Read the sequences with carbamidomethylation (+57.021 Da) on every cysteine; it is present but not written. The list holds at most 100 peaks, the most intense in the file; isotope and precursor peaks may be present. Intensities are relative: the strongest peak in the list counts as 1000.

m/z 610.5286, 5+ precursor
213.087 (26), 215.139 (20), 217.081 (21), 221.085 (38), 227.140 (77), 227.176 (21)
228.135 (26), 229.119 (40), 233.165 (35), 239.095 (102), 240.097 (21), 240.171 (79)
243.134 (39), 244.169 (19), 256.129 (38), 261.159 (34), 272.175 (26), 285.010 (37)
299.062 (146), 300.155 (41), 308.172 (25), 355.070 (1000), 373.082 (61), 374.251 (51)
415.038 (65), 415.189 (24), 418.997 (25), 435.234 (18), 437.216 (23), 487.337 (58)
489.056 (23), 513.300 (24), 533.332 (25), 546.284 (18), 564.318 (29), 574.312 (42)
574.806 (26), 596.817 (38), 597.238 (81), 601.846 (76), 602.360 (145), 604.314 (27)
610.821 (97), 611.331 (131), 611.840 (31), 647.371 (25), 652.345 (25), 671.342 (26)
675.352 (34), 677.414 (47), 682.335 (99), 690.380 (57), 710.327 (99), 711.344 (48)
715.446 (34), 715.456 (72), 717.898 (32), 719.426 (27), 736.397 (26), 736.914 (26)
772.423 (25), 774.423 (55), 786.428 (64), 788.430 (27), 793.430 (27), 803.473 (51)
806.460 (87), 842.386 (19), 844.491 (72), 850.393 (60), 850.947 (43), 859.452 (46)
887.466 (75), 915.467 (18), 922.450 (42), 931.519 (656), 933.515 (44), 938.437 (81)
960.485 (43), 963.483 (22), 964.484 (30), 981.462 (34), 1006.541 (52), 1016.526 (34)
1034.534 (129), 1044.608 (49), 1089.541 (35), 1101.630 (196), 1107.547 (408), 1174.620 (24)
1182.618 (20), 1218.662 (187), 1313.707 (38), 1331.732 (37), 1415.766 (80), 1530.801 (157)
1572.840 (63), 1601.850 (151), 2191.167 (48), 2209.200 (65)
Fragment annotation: y3 (374.251) | y4 (487.337) | y4^2 (244.169) | y5 (602.360) | y6 (715.446) | y7 (844.491) | y8 (931.519) | y9 (1044.608) | y10 (1101.630) | y11^2 (601.846) | y12 (1331.732) | b3 (308.172) | b4 (437.216) | b5 (597.238) | b6 (710.327) | b8 (938.437) | b10^2 (604.314) | b14^2 (859.452) | y12-H2O (1313.707) | y19-NH3 (2209.200) | b13-NH3^2 (786.428) | b14-NH3^2 (850.947) | b15-NH3^2 (915.467) | a6 (682.335) | internal DIA (300.155)
Possible peptides:
  VAHECILDIRPLK(+43.01)EETGISELDIAKR: 0.80
Precursor neutral mass: 3047.607 Da

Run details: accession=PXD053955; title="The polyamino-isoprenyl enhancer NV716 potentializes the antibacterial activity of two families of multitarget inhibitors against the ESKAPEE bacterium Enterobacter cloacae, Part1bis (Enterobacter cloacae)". The origin of the sample is Enterobacter cloacae. Conditions of this sample: strain: ATCC 23355; material: cell lysate; extract: streptavidin enrichment of click-labelled proteins. Enzyme: trypsin. Which instrument? Q Exactive Plus. Fragment peaks have been charge-reduced to 1+ wherever their charge could be determined.